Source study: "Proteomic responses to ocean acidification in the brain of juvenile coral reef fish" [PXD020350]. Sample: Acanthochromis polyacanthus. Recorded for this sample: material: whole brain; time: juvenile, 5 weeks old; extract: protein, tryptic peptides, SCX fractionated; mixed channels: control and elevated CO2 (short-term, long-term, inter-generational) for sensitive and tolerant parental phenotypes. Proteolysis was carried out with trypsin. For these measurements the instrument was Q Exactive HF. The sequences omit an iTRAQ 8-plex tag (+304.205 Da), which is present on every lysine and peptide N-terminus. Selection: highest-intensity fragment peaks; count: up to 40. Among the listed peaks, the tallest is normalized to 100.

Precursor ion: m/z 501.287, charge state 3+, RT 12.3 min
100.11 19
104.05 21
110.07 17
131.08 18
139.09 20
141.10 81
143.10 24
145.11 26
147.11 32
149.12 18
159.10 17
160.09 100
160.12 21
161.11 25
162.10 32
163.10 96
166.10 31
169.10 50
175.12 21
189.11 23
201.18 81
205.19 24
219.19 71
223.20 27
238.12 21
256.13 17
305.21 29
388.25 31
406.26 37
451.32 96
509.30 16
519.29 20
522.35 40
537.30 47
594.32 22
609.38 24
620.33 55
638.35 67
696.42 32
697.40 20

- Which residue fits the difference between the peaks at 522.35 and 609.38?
  With a residue mass of 87.03, serine (S) matches the gap of 87.03.

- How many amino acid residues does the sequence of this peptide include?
  9 residues.

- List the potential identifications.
  TMTPASSAK
How sure: 99%
Alternatives: none

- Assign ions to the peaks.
  y1 at 451.32; b3 at 638.35; b3-H2O at 620.33; b2 at 537.30; y2 at 522.35; b1 at 406.26; y4 at 696.42; whole tag at 305.21; y3 at 609.38; internal-PAS-H2O at 238.12; imm. M at 104.05; b2-H2O at 519.29; internal-PAS at 256.13; a2 at 509.30

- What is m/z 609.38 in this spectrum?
  The ion observed at m/z 609.38 is y3. It represents the last 3 residues (SAK), charge 1+.

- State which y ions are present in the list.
  y1, y2, y3 and y4.

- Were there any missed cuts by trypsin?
  It has none.